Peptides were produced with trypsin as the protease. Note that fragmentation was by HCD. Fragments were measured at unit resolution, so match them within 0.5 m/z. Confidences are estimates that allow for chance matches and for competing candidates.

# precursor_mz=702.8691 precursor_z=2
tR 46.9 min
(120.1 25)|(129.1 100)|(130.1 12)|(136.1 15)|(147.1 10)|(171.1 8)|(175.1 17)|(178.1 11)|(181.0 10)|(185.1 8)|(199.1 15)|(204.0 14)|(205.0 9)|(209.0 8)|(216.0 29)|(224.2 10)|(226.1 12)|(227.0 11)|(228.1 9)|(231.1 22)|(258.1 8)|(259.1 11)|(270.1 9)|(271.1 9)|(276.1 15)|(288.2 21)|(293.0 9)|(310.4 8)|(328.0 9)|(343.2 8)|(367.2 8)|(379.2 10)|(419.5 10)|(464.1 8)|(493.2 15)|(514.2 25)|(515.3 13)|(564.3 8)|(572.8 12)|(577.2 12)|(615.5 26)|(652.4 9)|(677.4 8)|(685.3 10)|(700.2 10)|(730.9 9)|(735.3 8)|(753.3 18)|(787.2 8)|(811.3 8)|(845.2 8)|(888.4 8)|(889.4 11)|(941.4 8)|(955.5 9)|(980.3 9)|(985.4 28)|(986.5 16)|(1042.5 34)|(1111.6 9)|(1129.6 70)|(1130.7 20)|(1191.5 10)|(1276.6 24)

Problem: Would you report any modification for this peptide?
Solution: Yes, modified as follows: carbamidomethylation on C6.

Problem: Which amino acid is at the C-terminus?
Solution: Arginine, symbol R.

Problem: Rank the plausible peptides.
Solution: KFSGPC[+57.0215]ITPEIR (99%)

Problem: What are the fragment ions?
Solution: {"1129.6": "y10", "1042.5": "y9", "985.4": "y8", "514.2": "y4", "120.1": "imm. F", "1276.6": "y11", "288.2": "y2", "1130.7": "y10 M+1", "175.1": "y1", "986.5": "y8 M+1", "276.1": "b2", "493.2": "y8^2", "259.1": "b2-NH3", "270.1": "y2-H2O", "677.4": "b6", "888.4": "y7", "258.1": "b2-H2O"}

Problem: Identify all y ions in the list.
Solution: y1, y2, y4, y7, y8, y9, y10 and y11.